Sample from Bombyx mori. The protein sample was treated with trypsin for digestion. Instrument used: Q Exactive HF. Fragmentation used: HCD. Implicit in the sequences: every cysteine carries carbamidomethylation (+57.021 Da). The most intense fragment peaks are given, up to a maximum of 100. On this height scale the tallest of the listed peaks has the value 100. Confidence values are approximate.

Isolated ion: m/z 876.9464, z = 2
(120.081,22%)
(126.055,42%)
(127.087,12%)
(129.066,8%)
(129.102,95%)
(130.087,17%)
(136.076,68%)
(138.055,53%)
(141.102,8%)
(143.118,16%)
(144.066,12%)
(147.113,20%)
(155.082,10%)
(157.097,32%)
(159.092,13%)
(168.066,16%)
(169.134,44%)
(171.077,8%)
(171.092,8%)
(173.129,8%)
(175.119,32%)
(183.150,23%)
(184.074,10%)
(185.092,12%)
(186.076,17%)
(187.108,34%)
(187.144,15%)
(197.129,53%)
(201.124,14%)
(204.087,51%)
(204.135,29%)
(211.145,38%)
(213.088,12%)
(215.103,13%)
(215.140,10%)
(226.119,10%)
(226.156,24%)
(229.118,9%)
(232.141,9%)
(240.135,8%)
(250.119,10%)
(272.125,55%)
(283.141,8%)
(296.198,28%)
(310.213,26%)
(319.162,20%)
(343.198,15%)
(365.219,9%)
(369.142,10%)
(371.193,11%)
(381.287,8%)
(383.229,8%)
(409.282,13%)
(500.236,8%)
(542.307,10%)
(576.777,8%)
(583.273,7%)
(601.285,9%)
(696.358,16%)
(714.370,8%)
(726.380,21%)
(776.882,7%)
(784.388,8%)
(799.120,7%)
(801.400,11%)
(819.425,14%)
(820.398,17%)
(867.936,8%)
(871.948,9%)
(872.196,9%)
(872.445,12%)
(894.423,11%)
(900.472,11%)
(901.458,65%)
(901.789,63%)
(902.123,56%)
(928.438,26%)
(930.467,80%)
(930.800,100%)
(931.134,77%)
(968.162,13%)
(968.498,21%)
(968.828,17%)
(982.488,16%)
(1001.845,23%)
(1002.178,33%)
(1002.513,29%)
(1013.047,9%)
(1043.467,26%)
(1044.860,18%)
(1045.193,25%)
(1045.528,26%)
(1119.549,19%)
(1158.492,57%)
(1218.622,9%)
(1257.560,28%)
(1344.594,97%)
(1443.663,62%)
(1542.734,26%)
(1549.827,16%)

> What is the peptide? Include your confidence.
IPVVSVDDSDTSSYIR (99%)

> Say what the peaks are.
imm Y (136.076) | y1 (175.119) | a2 (183.150) | b2 (211.145) | int PVV (296.198) | b3 (310.213) | a4 (381.287) | int PVVS (383.229) | b4 (409.282) | y6 (726.380) | y15(2+) (820.398) | precursor-18(2+) (867.936) | y8 (928.438) | y9 (1043.467) | y10 (1158.492) | y11 (1257.560) | y12 (1344.594) | y13 (1443.663) | y14 (1542.734)

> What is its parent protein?
30K protein 14 (119628327, H9B447), residues 104 to 119 (other genes whose proteins hold it: 4).

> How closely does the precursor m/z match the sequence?
The calculated m/z is 876.9362, so the error is +11.7 ppm.

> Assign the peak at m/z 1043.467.
m/z 1043.467 is due to y9, that is, the last 9 residues (DSDTSSYIR), charge 1+.